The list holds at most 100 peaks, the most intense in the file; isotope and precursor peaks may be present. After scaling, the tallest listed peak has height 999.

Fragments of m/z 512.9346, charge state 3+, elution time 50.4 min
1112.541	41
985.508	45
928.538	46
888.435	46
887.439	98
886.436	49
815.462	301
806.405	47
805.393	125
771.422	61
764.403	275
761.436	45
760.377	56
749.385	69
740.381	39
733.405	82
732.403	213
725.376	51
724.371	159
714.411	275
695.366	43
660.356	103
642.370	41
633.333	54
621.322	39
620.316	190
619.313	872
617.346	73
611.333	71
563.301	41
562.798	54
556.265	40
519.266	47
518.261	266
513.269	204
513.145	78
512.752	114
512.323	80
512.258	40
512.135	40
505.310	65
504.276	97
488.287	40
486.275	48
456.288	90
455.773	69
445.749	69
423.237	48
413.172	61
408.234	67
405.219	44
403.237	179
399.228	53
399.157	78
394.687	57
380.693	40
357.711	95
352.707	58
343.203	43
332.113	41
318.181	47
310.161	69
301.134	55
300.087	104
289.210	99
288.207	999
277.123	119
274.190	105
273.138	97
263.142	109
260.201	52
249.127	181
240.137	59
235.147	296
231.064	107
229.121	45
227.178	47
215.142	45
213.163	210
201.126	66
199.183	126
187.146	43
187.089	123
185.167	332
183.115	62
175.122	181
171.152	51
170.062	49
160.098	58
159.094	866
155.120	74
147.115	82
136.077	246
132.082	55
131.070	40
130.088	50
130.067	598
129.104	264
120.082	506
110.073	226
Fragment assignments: 175.122 -> y1 +R; 288.207 -> y2 +I; 403.237 -> y3 +D; 518.261 -> y4 +D; 805.393 -> y6 +WT; 695.366 -> y11++; 277.123 -> b2 +FE; 405.219 -> b3 +K; 619.313 -> b5 +VD; 310.161 -> b5++; 732.403 -> b6 +L; 394.687 -> y6-NH3++; 486.275 -> b4-H2O; 249.127 -> a2; 201.126 -> DL-CO internal; 229.121 -> DL internal; 231.064 -> DD internal; 332.113 -> TDD internal; 343.203 -> KVD internal; 456.288 -> KVDL internal; 120.082 -> imm. F; 159.094 -> imm. W; 160.098 -> imm. W isotope; 289.210 -> y2 isotope; 519.266 -> y4 isotope; 620.316 -> b5 isotope; 621.322 -> b5 2nd isotope; 733.405 -> b6 isotope
Peptide call: FEKVDLWTDDIR
Estimated confidence: firm
Mods: none
Chemical formula: C70H105N17O22
Error: +13.0 ppm
Matched intensity: 44%

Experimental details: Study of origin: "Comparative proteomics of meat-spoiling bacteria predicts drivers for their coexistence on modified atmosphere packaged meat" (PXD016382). Recorded for this sample: material: bacterial cells; medium: meat simulation medium; time: exponential growth phase. Digested with trypsin. Which instrument and fragmentation? Q Exactive HF-X and HCD.